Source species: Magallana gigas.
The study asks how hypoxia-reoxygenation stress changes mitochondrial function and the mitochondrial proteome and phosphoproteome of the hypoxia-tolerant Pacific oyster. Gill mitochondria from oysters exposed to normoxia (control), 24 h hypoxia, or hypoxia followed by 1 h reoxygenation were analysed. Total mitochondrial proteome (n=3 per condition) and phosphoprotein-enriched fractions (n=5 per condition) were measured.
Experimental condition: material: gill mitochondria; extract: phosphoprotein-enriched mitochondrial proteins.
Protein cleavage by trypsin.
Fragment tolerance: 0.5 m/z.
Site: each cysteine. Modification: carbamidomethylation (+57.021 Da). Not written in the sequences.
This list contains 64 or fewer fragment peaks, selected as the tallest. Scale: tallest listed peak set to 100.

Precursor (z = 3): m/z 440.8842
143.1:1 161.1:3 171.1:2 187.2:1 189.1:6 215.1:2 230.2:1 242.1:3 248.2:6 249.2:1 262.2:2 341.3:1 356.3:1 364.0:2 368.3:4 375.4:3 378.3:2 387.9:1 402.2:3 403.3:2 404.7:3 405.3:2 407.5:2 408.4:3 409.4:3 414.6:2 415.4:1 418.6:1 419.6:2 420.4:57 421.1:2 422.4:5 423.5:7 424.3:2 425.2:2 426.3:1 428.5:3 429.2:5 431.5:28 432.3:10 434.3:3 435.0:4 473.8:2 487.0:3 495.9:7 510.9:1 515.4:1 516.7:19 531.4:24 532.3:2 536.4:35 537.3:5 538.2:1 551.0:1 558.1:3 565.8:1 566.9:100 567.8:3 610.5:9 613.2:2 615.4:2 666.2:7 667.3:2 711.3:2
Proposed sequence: TSAAEKDNEISR 99%
Theoretical neutral mass: 1319.6317 Da | Mass error: -0.7 ppm | Bonds covered: 6 of 11 | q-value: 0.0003
Peak annotations: y10^2 at 566.9 | y7^2 at 431.5 | y9^2 at 531.4 | y11^2 at 610.5 | y8^2 at 495.9 | b2 at 189.1 | b3-18 at 242.1 | y3 at 375.4 | a2 at 161.1 | b9^2 at 473.8